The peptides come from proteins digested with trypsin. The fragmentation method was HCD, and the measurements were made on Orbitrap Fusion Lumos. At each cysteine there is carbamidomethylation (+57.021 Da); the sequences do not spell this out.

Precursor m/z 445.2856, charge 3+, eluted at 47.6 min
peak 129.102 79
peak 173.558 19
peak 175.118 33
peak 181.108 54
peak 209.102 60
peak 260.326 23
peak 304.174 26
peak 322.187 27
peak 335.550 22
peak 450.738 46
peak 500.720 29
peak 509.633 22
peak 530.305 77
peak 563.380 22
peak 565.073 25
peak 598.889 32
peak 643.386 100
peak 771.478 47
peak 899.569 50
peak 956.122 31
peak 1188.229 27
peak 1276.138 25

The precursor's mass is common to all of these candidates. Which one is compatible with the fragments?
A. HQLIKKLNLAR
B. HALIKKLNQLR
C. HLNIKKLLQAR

HALIKKLNQLR (B).

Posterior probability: 99%
Fragment ions: {"175.12": "y1", "181.11": "a2", "209.10": "b2", "304.17": "b3-H2O", "322.19": "b3", "530.31": "y4", "563.38": "y9^2", "598.89": "y10^2", "643.39": "y5", "771.48": "y6", "899.57": "y7"}